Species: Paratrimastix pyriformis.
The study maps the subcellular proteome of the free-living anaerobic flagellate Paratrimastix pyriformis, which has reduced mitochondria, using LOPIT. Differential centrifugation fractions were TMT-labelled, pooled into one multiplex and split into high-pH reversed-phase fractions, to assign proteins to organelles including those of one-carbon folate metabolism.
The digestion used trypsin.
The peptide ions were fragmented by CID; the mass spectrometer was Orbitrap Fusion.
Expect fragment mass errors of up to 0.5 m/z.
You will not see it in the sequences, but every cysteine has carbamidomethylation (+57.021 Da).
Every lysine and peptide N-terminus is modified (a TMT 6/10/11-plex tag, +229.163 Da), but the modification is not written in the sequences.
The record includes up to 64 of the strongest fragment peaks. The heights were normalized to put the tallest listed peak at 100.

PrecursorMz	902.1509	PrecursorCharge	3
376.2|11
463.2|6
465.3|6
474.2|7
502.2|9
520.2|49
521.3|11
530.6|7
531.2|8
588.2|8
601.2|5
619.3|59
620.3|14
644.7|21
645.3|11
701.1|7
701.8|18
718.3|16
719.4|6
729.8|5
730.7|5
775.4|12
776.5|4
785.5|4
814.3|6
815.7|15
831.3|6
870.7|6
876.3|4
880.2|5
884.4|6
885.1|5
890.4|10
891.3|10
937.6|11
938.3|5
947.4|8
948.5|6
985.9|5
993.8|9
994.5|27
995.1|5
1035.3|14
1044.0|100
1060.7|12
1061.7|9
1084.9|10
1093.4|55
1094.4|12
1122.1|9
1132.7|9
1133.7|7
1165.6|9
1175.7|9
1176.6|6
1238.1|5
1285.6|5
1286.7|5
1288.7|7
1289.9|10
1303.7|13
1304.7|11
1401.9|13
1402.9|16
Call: FELGVTAIDLLGNGEDLVVGSGSGR (near certain)
Elemental formula: C115[13C]4H195N30[15N]O40 | Monoisotopic mass: 2703.4282 Da | Mass error: +1.0 ppm | Cleavages seen: 13 of 24 | Protein: Cilia- and flagella-associated protein 52 (PAPYR_7297, A0ABQ8UDE3) | Organism: Paratrimastix pyriformis | Order not shown by the fragments: F1-V5, T6-A7, G12-N13, E15-D16, G22-R25
Labelled peaks:
376.2: y4
463.2: y5
502.2: y6-H2O
520.2: y6
521.3: y6 M+1
619.3: y7 or b3
718.3: y8
719.4: y8 M+1
775.4: b5
776.5: b5 M+1
815.7: b14++
831.3: y9
937.6: b16++
947.4: b7
948.5: b7 M+1
994.5: b17++
1044.0: y22++ or b18++
1060.7: b8
1061.7: b8 M+1
1093.4: b19++
1122.1: b20++
1132.7: y12
1133.7: y12 M+1
1165.6: b21++
1175.7: b9
1176.6: b9 M+1
1285.6: y14-H2O
1286.7: y14-H2O M+1
1288.7: b10
1303.7: y14
1304.7: y14 M+1
1401.9: b11